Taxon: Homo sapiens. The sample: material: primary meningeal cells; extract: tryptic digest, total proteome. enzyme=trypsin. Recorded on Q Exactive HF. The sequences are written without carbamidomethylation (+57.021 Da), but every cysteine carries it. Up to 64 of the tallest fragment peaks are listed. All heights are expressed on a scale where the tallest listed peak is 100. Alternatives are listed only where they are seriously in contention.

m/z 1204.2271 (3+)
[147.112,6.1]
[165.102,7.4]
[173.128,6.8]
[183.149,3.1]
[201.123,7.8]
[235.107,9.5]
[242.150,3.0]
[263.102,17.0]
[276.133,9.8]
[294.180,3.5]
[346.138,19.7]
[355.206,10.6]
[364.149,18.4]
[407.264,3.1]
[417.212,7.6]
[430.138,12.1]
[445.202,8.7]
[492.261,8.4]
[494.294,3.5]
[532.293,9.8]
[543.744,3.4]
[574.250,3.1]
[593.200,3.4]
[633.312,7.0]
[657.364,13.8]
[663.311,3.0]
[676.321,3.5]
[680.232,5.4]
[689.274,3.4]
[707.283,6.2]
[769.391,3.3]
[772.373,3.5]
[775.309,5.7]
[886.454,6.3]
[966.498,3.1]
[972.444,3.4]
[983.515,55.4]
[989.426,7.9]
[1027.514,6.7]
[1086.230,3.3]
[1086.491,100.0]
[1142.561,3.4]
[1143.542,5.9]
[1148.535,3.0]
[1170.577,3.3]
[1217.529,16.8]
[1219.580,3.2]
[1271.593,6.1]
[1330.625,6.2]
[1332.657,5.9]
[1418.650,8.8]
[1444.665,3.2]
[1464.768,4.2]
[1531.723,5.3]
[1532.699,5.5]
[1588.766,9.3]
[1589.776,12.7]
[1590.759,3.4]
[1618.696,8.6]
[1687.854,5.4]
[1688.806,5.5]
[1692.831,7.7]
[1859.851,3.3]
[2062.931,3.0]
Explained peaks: y(1)+ 147.112 | int(TV-CO) 173.128 | int(TV) 201.123 | a(2)+ 235.107 | int(IQ) 242.150 | b(2)+ 263.102 | y(2)+ 294.180 | b(3)-H2O+ 346.138 | b(3)+ 364.149 | y(3)+ 407.264 | int(PGCD) 430.138 | b(4)-H2O+ 445.202 | y(4)+ 494.294 | y(9)++ 543.744 | b(5)-H2O+ 574.250 | int(PGCDY) 593.200 | y(5)+ 657.364 | int(PGCDYS) 680.232 | b(6)-H2O+ 689.274 | b(6)+ 707.283 | y(6)+ 772.373 | y(8)+ 989.426 | y(9)+ 1086.491 | y(10)+ 1217.529 | y(11)+ 1330.625 | y(12)+ 1444.665 | y(14)+ 1618.696 | y(16)+ 1859.851 | b(17)-NH3+ 2062.931
Suggested sequence: FDTVEDFWALYNHIQLSSNLMPGCDYSLFK
Reliability: high, 99%
Alternative assignments: none
Mods: only the fixed ones
Theoretical neutral mass: 3609.6585 Da
Backbone bonds with an ion: 16 of 29
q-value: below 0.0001
Taxon: Homo sapiens
Precursor neutral mass: 3609.659 Da
Order taken from the database: F1-D2, V4-D6, F7-I14, Q15-L16, G23-C24